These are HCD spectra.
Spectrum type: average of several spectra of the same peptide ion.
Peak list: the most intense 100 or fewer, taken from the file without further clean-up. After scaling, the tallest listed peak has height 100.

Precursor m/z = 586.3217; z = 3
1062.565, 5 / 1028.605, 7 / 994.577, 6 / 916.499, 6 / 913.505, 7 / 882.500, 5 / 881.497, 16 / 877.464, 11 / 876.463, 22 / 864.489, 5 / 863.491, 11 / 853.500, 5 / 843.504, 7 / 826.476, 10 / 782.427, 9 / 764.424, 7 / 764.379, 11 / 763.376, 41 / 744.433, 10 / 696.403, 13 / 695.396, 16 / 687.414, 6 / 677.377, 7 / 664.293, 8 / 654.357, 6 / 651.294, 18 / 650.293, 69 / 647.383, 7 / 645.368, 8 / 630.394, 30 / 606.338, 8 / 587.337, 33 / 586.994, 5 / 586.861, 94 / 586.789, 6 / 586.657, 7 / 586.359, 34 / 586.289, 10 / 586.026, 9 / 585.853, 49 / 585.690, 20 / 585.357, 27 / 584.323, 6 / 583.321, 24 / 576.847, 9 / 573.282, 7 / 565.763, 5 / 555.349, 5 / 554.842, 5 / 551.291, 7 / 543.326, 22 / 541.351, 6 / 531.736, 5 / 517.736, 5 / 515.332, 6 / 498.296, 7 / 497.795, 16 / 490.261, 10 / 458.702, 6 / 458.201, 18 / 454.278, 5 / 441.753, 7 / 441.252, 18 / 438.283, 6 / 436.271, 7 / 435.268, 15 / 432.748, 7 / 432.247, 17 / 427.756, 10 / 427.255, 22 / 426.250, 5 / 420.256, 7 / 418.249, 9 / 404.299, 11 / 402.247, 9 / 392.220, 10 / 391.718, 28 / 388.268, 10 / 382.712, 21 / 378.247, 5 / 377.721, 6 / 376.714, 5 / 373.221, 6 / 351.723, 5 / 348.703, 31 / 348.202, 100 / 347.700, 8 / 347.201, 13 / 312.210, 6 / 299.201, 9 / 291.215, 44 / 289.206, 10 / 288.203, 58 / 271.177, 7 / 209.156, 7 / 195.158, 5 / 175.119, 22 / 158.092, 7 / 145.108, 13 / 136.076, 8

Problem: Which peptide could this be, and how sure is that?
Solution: [+144.1021]-K[+144.1021]YDSVLLC[+57.0215]SDLR
Probability correct: 0.99

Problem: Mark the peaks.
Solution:
mz,ion
348.202,b3²⁺
650.293,y5
288.203,y2
763.376,y6
348.703,b3²⁺ 13C
391.718,b4²⁺
876.463,y7
175.119,y1
382.712,b4-H2O²⁺
441.252,b5²⁺
651.294,y5 13C
432.247,b5-H2O²⁺
497.795,b6²⁺
695.396,b3
881.497,b5
696.403,b3 13C
145.108,cleaved tag
764.379,y6 13C
863.491,b5-H2O
877.464,y7 13C
392.220,b4²⁺ 13C
490.261,y4
289.206,y2 13C
782.427,b4
136.076,Imm-Y
498.296,b6²⁺ 13C
158.092,y1-NH3
271.177,y2-NH3
764.424,b4-H2O
432.748,b5-H2O²⁺ 13C
209.156,b1²⁺
441.753,b5²⁺ 13C
994.577,b6
1062.565,y9
882.500,b5 13C
853.500,a5
864.489,b5-H2O 13C

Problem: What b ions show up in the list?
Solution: b1, b3, b4, b5 and b6.

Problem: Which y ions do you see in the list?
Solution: y1, y2, y4, y5, y6, y7 and y9.